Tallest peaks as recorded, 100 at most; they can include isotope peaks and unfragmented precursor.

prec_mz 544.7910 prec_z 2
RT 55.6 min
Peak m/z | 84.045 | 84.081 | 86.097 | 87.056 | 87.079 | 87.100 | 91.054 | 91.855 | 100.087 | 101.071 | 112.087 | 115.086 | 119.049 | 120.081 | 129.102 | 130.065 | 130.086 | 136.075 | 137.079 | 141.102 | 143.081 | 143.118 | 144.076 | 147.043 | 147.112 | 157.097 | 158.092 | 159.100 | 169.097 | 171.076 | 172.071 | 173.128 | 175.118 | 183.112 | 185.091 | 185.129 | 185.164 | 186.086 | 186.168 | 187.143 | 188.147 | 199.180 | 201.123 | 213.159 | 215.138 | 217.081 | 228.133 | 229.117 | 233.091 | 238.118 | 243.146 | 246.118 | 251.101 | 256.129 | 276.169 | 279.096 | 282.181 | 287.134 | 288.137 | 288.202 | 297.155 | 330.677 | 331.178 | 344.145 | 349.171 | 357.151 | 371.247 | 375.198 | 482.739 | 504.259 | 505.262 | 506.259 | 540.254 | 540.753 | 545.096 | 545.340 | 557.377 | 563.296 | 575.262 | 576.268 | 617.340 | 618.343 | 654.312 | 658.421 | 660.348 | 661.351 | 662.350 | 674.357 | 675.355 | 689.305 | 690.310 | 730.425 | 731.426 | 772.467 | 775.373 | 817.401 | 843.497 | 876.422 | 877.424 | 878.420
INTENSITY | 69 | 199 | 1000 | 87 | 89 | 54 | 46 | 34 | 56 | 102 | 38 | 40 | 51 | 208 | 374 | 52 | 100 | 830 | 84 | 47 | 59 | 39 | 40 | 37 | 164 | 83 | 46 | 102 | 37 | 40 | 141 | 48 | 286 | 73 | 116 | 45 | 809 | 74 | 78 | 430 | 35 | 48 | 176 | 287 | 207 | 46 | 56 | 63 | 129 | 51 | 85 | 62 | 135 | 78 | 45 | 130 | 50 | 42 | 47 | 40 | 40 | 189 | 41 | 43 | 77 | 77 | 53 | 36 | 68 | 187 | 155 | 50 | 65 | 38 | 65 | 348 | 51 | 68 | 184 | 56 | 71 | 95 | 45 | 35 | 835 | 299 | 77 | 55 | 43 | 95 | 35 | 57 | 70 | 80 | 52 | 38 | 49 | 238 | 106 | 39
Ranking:
#1 LVTDPSAMVR (99%)
Mods: none
Elemental formula: C46H81N13O15S
Theoretical neutral mass: 1087.5696 Da
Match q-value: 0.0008
Source protein: AP-3 complex subunit beta (APL6, P46682)
Position in protein: 161-170
Species: Saccharomyces cerevisiae
Residues the ladder does not order: L1-V2, S6-V9
Peak assignments:
175.118: y1
563.296: y5
660.348: y6
330.677: y6 2+
775.373: y7
876.422: y8
213.159: b2
158.092: y1-NH3
185.164: a2
238.118: internal PSA-H2O
256.129: internal PSA
86.097: immonium L/I
112.087: immonium R-NH3
87.100: immonium L/I iso1
186.168: a2 iso1
331.178: y6 2+ iso1
661.351: y6 iso1
662.350: y6 iso2
877.424: y8 iso1
878.420: y8 iso2

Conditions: Sample source (organism): Saccharomyces cerevisiae. Yeast tryptic digest (200 ng) spiked with six protein digests; reduced, iodoacetamide-alkylated, trypsin digested; 110 min C18 nanoLC gradient on Easy-nLC 1000; Q Exactive DDA top-10 HCD, profile mode. Sample conditions: strain: S288c (ATCC 204508); material: tryptic digest of whole cells with spiked-in protein digests; spike-in mixture: sample 1. Protease used: trypsin. Mass spectrometer Q Exactive, fragmentation HCD.